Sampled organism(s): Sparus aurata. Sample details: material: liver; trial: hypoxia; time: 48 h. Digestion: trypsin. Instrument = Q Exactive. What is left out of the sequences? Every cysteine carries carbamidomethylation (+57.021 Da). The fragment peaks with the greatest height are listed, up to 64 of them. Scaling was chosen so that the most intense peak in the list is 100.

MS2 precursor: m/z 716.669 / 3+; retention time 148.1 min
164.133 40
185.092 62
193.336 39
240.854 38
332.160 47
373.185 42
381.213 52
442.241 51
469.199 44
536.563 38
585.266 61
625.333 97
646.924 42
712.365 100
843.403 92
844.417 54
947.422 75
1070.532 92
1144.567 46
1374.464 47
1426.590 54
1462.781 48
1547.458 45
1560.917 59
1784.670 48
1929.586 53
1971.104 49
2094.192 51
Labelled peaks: 381.213 -> y3, 625.333 -> y5, 712.365 -> y6, 843.403 -> y7, 1070.532 -> y9, 585.266 -> b5, 947.422 -> b8, 185.092 -> a2, 332.160 -> internal SPF, 373.185 -> internal PFQ
Possible sequences: {"DPPFQFNTMNLMSPFSFK": 0.90}
Mods: none
Chemical formula: C100H142N22O27S2
Theoretical neutral mass: 2146.9856 Da
Intensity explained: 46%
Backbone bonds with an ion: 7 of 17
Protein's organism: Sparus aurata
Residues the ladder does not order: D1-Q5, F6-T8, N10-L11, P14-F15, S16-K18